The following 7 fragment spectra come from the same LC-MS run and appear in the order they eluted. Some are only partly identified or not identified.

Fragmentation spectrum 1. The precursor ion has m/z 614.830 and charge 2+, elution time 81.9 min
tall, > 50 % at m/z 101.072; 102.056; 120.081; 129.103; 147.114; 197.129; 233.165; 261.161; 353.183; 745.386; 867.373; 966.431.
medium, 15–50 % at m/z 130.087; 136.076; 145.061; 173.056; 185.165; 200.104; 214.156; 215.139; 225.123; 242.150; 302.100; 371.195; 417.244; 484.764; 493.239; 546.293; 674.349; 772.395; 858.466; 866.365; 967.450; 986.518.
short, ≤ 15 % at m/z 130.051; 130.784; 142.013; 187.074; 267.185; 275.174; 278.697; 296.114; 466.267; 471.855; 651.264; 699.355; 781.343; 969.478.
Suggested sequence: Q(deam)LQLAQEAAQK
Confidence in the match: 80%
Other possibilities: QLQ(deam)LAQEAAQK [20%]
Same sequence; the site is what is uncertain.
Identified fragments, taking the likeliest candidate: 147.114 = y1; 275.174 = y2; 417.244 = y4; 546.293 = y5; 674.349 = y6; 745.386 = y7; 858.466 = y8; 986.518 = y9; 371.195 = b3; 129.103 = y1-H2O; 130.087 = y1-NH3; 484.764 = y9-H2O^2; 225.123 = b2-H2O; 353.183 = b3-H2O; 466.267 = b4-H2O; 102.056 = a1; 215.139 = a2; 101.072 = Imm-Q

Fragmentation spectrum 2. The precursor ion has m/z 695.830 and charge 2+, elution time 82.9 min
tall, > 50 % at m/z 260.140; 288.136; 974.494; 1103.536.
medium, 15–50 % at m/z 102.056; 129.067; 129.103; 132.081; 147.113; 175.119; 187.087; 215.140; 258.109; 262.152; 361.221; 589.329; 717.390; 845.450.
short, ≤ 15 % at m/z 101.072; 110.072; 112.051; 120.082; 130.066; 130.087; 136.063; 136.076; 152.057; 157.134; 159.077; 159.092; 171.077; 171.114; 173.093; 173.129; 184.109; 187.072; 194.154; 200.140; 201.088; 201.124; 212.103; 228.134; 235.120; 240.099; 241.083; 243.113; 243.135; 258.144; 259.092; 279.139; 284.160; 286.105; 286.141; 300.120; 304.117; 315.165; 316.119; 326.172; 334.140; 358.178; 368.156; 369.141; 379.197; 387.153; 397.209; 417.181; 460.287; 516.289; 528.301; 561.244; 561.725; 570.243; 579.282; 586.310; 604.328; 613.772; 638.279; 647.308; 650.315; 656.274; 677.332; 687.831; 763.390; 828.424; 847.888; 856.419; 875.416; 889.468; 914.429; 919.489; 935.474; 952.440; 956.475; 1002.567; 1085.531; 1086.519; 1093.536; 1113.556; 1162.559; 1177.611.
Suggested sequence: TWEQ(deam)QQEVVSR
Confidence in the match: 99%
Identified fragments: 175.119 = y1; 262.152 = y2; 361.221 = y3; 460.287 = y4; 589.329 = y5; 717.390 = y6; 845.450 = y7; 974.494 = y8; 1103.536 = y9; 288.136 = b2; 417.181 = b3; 828.424 = y7-NH3; 956.475 = y8-H2O; 1085.531 = y9-H2O; 1086.519 = y9-NH3; 656.274 = b5-H2O; 260.140 = a2; 241.083 = int. EQ(deam)-H2O; 258.109 = int. Q(deam)Q; 259.092 = int. EQ(deam); 369.141 = int. EQ(deam)Q-H2O; 387.153 = int. EQ(deam)Q; 101.072 = Imm-Q; 102.056 = Imm-E; 159.092 = Imm-W

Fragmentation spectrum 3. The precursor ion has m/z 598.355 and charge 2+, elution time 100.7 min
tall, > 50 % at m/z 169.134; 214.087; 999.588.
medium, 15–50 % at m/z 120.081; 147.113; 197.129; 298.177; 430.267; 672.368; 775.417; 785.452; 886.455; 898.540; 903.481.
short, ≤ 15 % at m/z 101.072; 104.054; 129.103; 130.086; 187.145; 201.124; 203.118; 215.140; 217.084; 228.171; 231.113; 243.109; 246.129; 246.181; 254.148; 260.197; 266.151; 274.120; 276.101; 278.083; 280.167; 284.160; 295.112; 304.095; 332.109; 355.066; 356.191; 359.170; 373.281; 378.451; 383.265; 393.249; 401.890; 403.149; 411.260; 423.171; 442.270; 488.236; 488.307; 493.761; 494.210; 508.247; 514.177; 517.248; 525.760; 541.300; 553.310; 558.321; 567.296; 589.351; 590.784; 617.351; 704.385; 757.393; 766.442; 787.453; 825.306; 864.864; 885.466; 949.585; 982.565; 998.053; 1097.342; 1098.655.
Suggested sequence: PVTIINQPSVK
Confidence in the match: 99%
Identified fragments: 147.113 = y1; 246.181 = y2; 430.267 = y4; 558.321 = y5; 672.368 = y6; 785.452 = y7; 898.540 = y8; 999.588 = y9; 1098.655 = y10; 197.129 = b2; 298.177 = b3; 411.260 = b4; 766.442 = b7; 129.103 = y1-H2O; 130.086 = y1-NH3; 228.171 = y2-H2O; 541.300 = y5-NH3; 982.565 = y9-NH3; 280.167 = b3-H2O; 393.249 = b4-H2O; 169.134 = a2; 383.265 = a4; 589.351 = prec-H2O^2; 187.145 = int. TI-CO; 201.124 = int. VT; 215.140 = int. TI; 243.109 = int. NQ; 266.151 = int. PSV-H2O; 284.160 = int. PSV; 356.191 = int. INQ; 442.270 = int. TIIN; 101.072 = Imm-Q

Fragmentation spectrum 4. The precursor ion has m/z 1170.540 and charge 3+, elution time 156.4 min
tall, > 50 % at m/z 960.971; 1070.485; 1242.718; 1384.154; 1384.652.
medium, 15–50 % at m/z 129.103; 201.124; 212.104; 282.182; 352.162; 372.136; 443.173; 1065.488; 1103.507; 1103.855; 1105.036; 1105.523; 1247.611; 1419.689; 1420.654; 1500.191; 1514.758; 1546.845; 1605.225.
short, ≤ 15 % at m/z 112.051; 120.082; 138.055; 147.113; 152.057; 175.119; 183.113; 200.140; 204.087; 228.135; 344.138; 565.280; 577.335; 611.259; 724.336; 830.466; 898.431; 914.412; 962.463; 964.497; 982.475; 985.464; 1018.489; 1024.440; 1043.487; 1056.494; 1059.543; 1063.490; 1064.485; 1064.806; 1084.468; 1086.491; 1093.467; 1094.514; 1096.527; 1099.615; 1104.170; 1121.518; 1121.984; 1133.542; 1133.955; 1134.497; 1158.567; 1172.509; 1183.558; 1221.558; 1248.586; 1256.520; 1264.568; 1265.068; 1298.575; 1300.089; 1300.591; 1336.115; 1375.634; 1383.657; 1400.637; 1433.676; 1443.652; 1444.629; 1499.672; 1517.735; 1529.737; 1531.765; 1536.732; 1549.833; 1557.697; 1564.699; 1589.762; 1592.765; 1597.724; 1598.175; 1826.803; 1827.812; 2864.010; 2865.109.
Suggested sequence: ISVPNC(cam)APAASSLDGNKPAESSLAFSN(deam)EETSTEK
Confidence in the match: 90%
Identified fragments: 147.113 = y1; 565.280 = y5; 1172.509 = y10; 1443.652 = y13; 1827.812 = y17; 914.412 = y17^2; 1121.518 = y21^2; 1221.558 = y23^2; 1265.068 = y24^2; 1300.591 = y25^2; 1336.115 = y26^2; 1384.652 = y27^2; 1500.191 = y29^2; 201.124 = b2; 1383.657 = b14; 129.103 = y1-H2O; 1375.634 = y27-H2O^2; 183.113 = b2-H2O; 282.182 = b3-H2O; 724.336 = b7-H2O; 1536.732 = b16-H2O; 120.082 = Imm-F

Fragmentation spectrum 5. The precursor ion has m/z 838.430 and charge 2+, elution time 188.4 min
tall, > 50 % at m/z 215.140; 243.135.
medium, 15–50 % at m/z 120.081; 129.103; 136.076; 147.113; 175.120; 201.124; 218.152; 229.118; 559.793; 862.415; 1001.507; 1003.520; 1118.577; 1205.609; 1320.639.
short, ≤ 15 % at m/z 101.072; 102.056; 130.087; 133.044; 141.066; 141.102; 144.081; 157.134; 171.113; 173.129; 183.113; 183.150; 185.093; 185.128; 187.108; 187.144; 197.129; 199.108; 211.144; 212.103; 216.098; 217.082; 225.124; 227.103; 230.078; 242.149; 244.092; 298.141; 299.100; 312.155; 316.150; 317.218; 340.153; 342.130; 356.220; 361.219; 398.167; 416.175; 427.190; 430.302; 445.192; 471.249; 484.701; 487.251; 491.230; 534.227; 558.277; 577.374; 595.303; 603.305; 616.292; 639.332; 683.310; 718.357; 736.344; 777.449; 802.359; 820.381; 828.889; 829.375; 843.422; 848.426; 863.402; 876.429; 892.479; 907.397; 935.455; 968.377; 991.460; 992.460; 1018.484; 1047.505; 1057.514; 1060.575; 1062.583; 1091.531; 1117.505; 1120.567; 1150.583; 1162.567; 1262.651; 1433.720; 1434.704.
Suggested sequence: LQ(deam)LDSPEDAEFIVAK
Confidence in the match: 99%
Identified fragments: 147.113 = y1; 218.152 = y2; 317.218 = y3; 430.302 = y4; 577.374 = y5; 777.449 = y7; 892.479 = y8; 1118.577 = y10; 559.793 = y10^2; 1205.609 = y11; 603.305 = y11^2; 1320.639 = y12; 1433.720 = y13; 243.135 = b2; 356.220 = b3; 471.249 = b4; 558.277 = b5; 129.103 = y1-H2O; 130.087 = y1-NH3; 201.124 = y2-NH3; 1003.520 = y9-H2O; 225.124 = b2-H2O; 215.140 = a2; 171.113 = int. VA; 185.093 = int. SP; 199.108 = int. PE-CO; 227.103 = int. PE; 229.118 = int. LD; 298.141 = int. LDS-H2O; 316.150 = int. LDS; 342.130 = int. PED; 445.192 = int. Q(deam)LDS; 102.056 = Imm-E; 120.081 = Imm-F

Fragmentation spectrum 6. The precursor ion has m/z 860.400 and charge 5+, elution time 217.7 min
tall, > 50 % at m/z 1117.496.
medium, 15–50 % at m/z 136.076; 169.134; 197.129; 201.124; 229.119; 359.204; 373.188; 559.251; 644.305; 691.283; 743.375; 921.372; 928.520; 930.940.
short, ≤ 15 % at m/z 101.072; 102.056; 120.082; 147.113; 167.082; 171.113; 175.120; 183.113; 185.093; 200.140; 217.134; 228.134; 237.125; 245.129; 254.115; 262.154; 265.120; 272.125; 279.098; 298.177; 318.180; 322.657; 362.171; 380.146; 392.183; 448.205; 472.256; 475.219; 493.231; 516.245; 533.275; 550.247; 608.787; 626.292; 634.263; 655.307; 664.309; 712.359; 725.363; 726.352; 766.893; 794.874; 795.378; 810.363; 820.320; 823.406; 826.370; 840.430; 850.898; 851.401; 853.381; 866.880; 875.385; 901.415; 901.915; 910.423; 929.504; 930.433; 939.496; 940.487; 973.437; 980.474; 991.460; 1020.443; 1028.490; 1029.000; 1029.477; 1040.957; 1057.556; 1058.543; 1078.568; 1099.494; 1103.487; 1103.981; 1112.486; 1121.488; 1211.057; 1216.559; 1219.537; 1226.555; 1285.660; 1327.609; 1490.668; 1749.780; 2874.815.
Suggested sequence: VEYTPYEEGLHSVDVTYDGSPVPSSPFQVPVTEGC(cam)DPSR as its M+1 isotope
Confidence in the match: 90%
Identified fragments: 175.120 = y1; 262.154 = y2; 359.204 = y3; 634.263 = y5; 691.283 = y6; 820.320 = y7; 921.372 = y8; 1020.443 = y9; 1117.496 = y10; 559.251 = y10^2; 1216.559 = y11; 608.787 = y11^2; 794.874 = y14^2; 930.433 = y17^2; 1028.490 = y19^2; 229.119 = b2; 392.183 = b3; 493.231 = b4; 810.363 = b14^2; 910.423 = b16^2; 1121.488 = b20^2; 1219.537 = b22^2; 245.129 = y2-NH3; 1099.494 = y10-H2O; 550.247 = y10-H2O^2; 1327.609 = y12-NH3; 664.309 = y12-NH3^2; 475.219 = b4-H2O; 850.898 = b15-H2O^2; 901.415 = b16-H2O^2; 1112.486 = b20-H2O^2; 201.124 = a2; 167.082 = int. SP-H2O; 169.134 = int. PV-CO; 171.113 = int. GL; 185.093 = int. SP; 197.129 = int. PV; 200.140 = int. QV-CO; 228.134 = int. QV; 237.125 = int. YT-CO; 254.115 = int. PSS-H2O; 265.120 = int. YT; 272.125 = int. PSS; 279.098 = int. YD; 298.177 = int. PVT; 362.171 = int. YTP; 373.188 = int. PFQ; 380.146 = int. TYD; 472.256 = int. PFQV; 516.245 = int. PSSPF; 644.305 = int. PSSPFQ; 101.072 = Imm-Q; 102.056 = Imm-E; 120.082 = Imm-F; 136.076 = Imm-Y; 795.378 = y14^2 M+1; 851.401 = b15-H2O^2 M+1; 901.915 = b16-H2O^2 M+1; 930.940 = y17^2 M+1; 1029.000 = y19^2 M+1

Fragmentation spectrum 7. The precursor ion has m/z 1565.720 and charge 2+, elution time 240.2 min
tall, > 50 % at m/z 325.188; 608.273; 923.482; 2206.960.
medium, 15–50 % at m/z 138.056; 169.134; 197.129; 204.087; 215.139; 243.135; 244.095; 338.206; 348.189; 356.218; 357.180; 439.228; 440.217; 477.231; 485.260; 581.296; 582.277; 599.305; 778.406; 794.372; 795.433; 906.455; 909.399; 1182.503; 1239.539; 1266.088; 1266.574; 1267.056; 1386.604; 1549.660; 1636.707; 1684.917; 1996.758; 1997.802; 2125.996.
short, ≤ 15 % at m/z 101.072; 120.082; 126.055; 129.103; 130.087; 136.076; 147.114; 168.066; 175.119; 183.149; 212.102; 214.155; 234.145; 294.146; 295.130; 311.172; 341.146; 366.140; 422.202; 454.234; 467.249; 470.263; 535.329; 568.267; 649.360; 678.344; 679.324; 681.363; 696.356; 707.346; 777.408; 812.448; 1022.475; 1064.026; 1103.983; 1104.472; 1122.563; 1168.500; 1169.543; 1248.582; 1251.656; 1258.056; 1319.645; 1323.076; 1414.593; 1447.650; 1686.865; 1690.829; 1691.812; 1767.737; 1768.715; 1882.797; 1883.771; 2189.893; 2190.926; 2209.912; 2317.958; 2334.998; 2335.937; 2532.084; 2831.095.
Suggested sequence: ELLENPVQPINDMSYFGC(cam)LDSVMENSK as its M+1 isotope
Confidence in the match: 85%
Other possibilities: none of these [15%]
Identified fragments: 147.114 = y1; 234.145 = y2; 348.189 = y3; 477.231 = y4; 608.273 = y5; 707.346 = y6; 794.372 = y7; 909.399 = y8; 1022.475 = y9; 1182.503 = y10; 1239.539 = y11; 1386.604 = y12; 1549.660 = y13; 1636.707 = y14; 1767.737 = y15; 1882.797 = y16; 2206.960 = y19; 1103.983 = y19^2; 2334.998 = y20; 1266.088 = y22^2; 1323.076 = y23^2; 243.135 = b2; 356.218 = b3; 485.260 = b4; 599.305 = b5; 696.356 = b6; 795.433 = b7; 923.482 = b8; 129.103 = y1-H2O; 130.087 = y1-NH3; 2189.893 = y19-NH3; 2317.958 = y20-NH3; 338.206 = b3-H2O; 467.249 = b4-H2O; 581.296 = b5-H2O; 582.277 = b5-NH3; 678.344 = b6-H2O; 679.324 = b6-NH3; 777.408 = b7-H2O; 778.406 = b7-NH3; 906.455 = b8-NH3; 215.139 = a2; 169.134 = int. PV-CO; 197.129 = int. PV; 212.102 = int. NP; 244.095 = int. EN; 311.172 = int. NPV; 325.188 = int. PVQ; 341.146 = int. ENP; 357.180 = int. LEN; 439.228 = int. NPVQ; 440.217 = int. ENPV; 454.234 = int. LENP; 470.263 = int. LLEN; 535.329 = int. PVQPI; 101.072 = Imm-Q; 120.082 = Imm-F; 136.076 = Imm-Y

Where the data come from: The biological source of the sample is Homo sapiens. The fragments were produced by HCD.